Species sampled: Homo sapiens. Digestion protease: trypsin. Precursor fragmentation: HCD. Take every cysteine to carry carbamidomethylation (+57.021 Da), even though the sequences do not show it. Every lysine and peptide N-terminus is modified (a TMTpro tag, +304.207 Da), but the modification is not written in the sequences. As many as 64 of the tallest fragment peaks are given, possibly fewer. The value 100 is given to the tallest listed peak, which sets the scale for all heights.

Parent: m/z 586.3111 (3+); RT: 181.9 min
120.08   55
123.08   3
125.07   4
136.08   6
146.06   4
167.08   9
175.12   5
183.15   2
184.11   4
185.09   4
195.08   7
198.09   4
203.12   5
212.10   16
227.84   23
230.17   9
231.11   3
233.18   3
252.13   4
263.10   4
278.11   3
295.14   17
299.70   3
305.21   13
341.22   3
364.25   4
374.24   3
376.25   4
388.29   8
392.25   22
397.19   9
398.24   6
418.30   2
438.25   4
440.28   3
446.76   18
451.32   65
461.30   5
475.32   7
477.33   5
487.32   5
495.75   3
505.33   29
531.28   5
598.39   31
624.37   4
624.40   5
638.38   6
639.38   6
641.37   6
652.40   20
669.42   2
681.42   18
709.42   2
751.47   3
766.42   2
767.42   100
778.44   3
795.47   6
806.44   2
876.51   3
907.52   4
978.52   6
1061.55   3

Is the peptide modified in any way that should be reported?
Yes, it bears phosphorylation on T7.

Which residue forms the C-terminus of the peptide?
Residue: lysine (K).

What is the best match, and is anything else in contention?
SIFDPNT(ph)FK
Assignment confidence: very strong

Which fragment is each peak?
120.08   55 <imm(F)>
123.08   3 <unassigned>
125.07   4 <unassigned>
136.08   6 <unassigned>
146.06   4 <unassigned>
167.08   9 <unassigned>
175.12   5 <unassigned>
183.15   2 <unassigned>
184.11   4 <int PN-CO>
185.09   4 <unassigned>
195.08   7 <unassigned>
198.09   4 <unassigned>
203.12   5 <unassigned>
212.10   16 <int PN>
227.84   23 <unassigned>
230.17   9 <unassigned>
231.11   3 <unassigned>
233.18   3 <unassigned>
252.13   4 <unassigned>
263.10   4 <int FD>
278.11   3 <unassigned>
295.14   17 <unassigned>
299.70   3 <y2++>
305.21   13 <cleaved tag>
341.22   3 <y3-H3PO4++>
364.25   4 <a1+>
374.24   3 <unassigned>
376.25   4 <unassigned>
388.29   8 <unassigned>
392.25   22 <b1+>
397.19   9 <unassigned>
398.24   6 <y4-H3PO4++>
418.30   2 <unassigned>
438.25   4 <unassigned>
440.28   3 <unassigned>
446.76   18 <y5-H3PO4++>
451.32   65 <y1+>
461.30   5 <unassigned>
475.32   7 <unassigned>
477.33   5 <a2+>
487.32   5 <b2-H2O+>
495.75   3 <y5++>
505.33   29 <b2+>
531.28   5 <unassigned>
598.39   31 <y2+>
624.37   4 <unassigned>
624.40   5 <a3+>
638.38   6 <unassigned>
639.38   6 <unassigned>
641.37   6 <unassigned>
652.40   20 <b3+>
669.42   2 <unassigned>
681.42   18 <y3-H3PO4+>
709.42   2 <unassigned>
751.47   3 <unassigned>
766.42   2 <unassigned>
767.42   100 <b4+>
778.44   3 <unassigned>
795.47   6 <y4-H3PO4+>
806.44   2 <unassigned>
876.51   3 <unassigned>
907.52   4 <unassigned>
978.52   6 <b6+>
1061.55   3 <b7-H3PO4+>

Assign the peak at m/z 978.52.
The ion b6+ gives the peak at m/z 978.52; it corresponds to the first 6 residues (SIFDPN), charge 1+.